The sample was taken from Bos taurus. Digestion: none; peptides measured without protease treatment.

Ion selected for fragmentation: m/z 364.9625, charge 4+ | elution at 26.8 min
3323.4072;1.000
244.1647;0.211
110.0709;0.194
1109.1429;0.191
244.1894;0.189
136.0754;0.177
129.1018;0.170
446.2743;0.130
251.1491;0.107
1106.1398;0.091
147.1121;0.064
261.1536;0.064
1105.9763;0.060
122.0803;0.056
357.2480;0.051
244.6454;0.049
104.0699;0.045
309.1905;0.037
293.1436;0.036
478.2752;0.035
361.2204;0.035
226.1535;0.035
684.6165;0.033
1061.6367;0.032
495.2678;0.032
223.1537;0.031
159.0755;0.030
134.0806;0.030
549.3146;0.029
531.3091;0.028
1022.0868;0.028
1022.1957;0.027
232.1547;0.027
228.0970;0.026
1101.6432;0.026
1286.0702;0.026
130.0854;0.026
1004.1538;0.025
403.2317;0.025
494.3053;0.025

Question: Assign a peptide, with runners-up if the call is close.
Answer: KKYASSANLHLPK
Estimated probability: 99%

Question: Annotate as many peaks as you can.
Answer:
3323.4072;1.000 [?]
244.1647;0.211 [y2]
110.0709;0.194 [imm. H]
1109.1429;0.191 [?]
244.1894;0.189 [?]
136.0754;0.177 [imm. Y]
129.1018;0.170 [b2++]
446.2743;0.130 [?]
251.1491;0.107 [?]
1106.1398;0.091 [?]
147.1121;0.064 [y1]
261.1536;0.064 [?]
1105.9763;0.060 [?]
122.0803;0.056 [?]
357.2480;0.051 [y3]
244.6454;0.049 [?]
104.0699;0.045 [?]
309.1905;0.037 [?]
293.1436;0.036 [?]
478.2752;0.035 [internal NLHL]
361.2204;0.035 [y6++]
226.1535;0.035 [y2-H2O]
684.6165;0.033 [?]
1061.6367;0.032 [?]
495.2678;0.032 [?]
223.1537;0.031 [?]
159.0755;0.030 [?]
134.0806;0.030 [?]
549.3146;0.029 [?]
531.3091;0.028 [?]
1022.0868;0.028 [?]
1022.1957;0.027 [?]
232.1547;0.027 [?]
228.0970;0.026 [?]
1101.6432;0.026 [?]
1286.0702;0.026 [?]
130.0854;0.026 [y1-NH3]
1004.1538;0.025 [?]
403.2317;0.025 [b3-NH3]
494.3053;0.025 [y4]

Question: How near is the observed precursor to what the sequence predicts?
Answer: A theoretical m/z of 364.9622 puts the error at +0.8 ppm.

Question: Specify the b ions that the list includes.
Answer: b2.

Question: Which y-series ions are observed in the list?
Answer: y1, y2, y3, y4 and y6.